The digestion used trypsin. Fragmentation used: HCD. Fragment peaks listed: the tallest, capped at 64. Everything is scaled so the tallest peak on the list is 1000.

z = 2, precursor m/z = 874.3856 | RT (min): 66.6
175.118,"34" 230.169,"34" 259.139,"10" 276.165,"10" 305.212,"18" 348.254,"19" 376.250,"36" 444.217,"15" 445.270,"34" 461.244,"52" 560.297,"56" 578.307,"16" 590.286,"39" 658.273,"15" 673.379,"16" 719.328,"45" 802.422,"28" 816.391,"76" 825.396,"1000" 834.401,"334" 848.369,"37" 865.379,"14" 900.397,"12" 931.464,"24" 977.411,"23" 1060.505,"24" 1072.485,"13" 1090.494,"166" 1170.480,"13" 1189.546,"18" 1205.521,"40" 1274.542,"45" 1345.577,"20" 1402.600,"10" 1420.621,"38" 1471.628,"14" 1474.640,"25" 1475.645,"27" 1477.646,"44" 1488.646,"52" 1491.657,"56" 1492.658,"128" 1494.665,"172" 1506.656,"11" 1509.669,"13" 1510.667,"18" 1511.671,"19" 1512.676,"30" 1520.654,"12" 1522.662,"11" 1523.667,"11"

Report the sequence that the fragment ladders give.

Precursor m/z 874.3856 at 2+ works out to 1746.757 Da neutral mass.

Start at 19.018 (water plus a proton) and follow the y series from the C-terminus:
y1 175.118: +156.100 = R
y2 276.165: +101.047 = T
y4 461.244: +185.079 = possibly A + N, or G + Q
y5 590.286: +129.042 = E
y6 719.328: +129.042 = E
y7 848.369: +129.041 = E
y8 977.411: +129.042 = E
y9 1090.494: +113.083 = L/I
y10 1205.521: +115.027 = D
From the final y ion to the whole peptide (MH+): 542.24 = an unassigned stretch

From the N-terminus, the b series, with one proton (1.007) as its origin:
b1 376.250: +375.243 = A with the terminal +304.21
b? 658.273: +282.023 = an unassigned stretch
b? 900.397: +242.124 = possibly E + L/I

Across the two ladders, b 376.250 to the complement of y 1205.521: 167.00 = S(+79.97)

These singly charged ions give only part of the sequence: [TMTpro]-AS[Phospho]DLEEEE[185.079]TR. I and L are not distinguished.

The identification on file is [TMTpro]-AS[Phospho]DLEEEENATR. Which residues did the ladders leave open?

- NA: calculated 185.080, observed 185.079
The peptide's calculated mass is 1746.763 Da.

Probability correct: 0.99
Fragment annotation: 175.118 y1 | 276.165 y2 | 461.244 y4 | 590.286 y5 | 719.328 y6 | 848.369 y7 | 977.411 y8 | 1090.494 y9 | 1205.521 y10 | 376.250 b1 | 658.273 b3 | 900.397 b5 | 259.139 y2-NH3 | 444.217 y4-NH3 | 1072.485 y9-H2O | 1274.542 y11-H3PO4 | 445.270 b2-H3PO4 | 560.297 b3-H3PO4 | 673.379 b4-H3PO4 | 802.422 b5-H3PO4 | 931.464 b6-H3PO4 | 1060.505 b7-H3PO4 | 1189.546 b8-H3PO4 | 348.254 a1 | 825.396 prec-H3PO4++ | 865.379 prec-H2O++ | 305.212 intact tag